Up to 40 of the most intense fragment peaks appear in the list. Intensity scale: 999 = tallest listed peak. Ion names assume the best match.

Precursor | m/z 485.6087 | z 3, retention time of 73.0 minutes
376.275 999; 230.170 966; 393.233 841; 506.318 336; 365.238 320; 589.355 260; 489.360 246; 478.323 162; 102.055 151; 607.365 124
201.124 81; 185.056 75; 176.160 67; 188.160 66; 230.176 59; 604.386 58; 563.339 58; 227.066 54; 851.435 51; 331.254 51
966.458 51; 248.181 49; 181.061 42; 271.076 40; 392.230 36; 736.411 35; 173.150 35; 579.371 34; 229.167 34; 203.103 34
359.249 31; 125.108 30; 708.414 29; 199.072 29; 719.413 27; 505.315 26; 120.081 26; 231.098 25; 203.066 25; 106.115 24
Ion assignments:
  102.055 immonium E
  203.103 internal-TE-CO
  230.170 cleaved tag
  231.098 internal-TE
  359.249 y1-NH3
  365.238 a1
  376.275 y1
  393.233 b1
  478.323 a2
  489.360 y2
  506.318 b2
  579.371 a3
  589.355 b3-H2O
  604.386 y3
  607.365 b3
  708.414 a4
  719.413 y4
  736.411 b4
  851.435 b5
  966.458 b6
Best hit: [+229.1629]-YLTEDDLK[+229.1629]
Match probability: 99%
Mods: a TMT 6/10/11-plex tag on the N-terminus and a TMT 6/10/11-plex tag on K8; Chemical formula: C60[13C]8H109N11[15N]2O21; Monoisotopic mass: 1453.8070 Da; Precursor mass error: -1.9 ppm; Share of listed intensity explained: 84%; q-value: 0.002; Order taken from the database: none

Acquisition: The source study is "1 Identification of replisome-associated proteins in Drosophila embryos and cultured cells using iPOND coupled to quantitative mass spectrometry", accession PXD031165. The sample derives from Drosophila melanogaster. Proteolysis was carried out with trypsin. Peptide fragmentation: HCD.